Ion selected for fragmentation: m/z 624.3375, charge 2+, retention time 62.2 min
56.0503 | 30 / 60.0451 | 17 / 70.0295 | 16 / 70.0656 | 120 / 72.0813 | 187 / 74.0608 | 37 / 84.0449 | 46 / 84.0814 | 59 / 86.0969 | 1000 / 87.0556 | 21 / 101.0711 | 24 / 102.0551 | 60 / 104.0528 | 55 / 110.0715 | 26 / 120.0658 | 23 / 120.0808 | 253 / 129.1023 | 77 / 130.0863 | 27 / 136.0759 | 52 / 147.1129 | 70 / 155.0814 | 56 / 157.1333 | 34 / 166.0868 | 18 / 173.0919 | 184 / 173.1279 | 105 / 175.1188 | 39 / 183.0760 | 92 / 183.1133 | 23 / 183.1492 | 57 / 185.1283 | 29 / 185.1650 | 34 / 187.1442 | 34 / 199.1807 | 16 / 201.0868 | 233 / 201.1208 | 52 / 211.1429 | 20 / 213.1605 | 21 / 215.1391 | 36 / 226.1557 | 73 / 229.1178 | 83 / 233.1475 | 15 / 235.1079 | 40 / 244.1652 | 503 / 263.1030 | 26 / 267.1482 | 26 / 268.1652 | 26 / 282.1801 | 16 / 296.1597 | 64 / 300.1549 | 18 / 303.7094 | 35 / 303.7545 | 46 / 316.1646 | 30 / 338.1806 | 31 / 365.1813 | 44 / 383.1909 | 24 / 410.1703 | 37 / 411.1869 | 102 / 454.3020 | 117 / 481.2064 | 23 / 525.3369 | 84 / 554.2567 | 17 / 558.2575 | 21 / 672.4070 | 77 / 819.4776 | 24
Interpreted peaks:
y1 +K 147.1129
y2 +P 244.1652
y4 +PI 454.3020
y5 +A 525.3369
y6 +F 672.4070
y7 +F 819.4776
b2 +EA 201.0868
y1-H2O 129.1023
y1-NH3 130.0863
y2-H2O 226.1557
b2-H2O 183.0760
b3-H2O 296.1597
b4-H2O 411.1869
b5-H2O 558.2575
a1 102.0551
a2 173.0919
int(AL-CO) 157.1333
int(PI-CO) 183.1492
int(AL) 185.1283
int(PI) 211.1429
int(LD) 229.1178
int(DF-CO) 235.1079
int(DF) 263.1030
int(API) 282.1801
int(ALD) 300.1549
int(FAP) 316.1646
int(DFF) 410.1703
int(DFFA) 481.2064
imm. P 70.0656
imm. E-H2O 84.0449
imm. K-NH3 84.0814
imm. L/I 86.0969
imm. F 120.0808
Call: EALDFFAPIPK
How sure: confident, 99%
Modifications: none; Monoisotopic mass: 1246.6598 Da; Precursor mass error: +0.5 ppm; Explained intensity: 76%; Bond coverage: 7 of 10; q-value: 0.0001; Protein: UvrABC system protein A (uvrA, A0ABN9YX64); Protein positions: 801-811; Measured neutral mass: 1246.660 Da

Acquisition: This one is from Fructobacillus tropaeoli. Cell-free extract separated by SEC (Superdex 200) with ICP-MS detection of Se; main peak collected, reduced (DTT), alkylated (iodoacetamide), trypsin digested on filter; nanoLC C18 90 min gradient, Q Exactive HF MS/MS. Recorded for this sample: strain: CRL 2034; material: cell-free extract; medium: MRSf; time: 24 h growth; extract: size-exclusion chromatography selenium peak fraction, trypsin digest. Peptides were generated by digestion with trypsin. Recorded with HCD fragmentation (instrument: Q Exactive HF).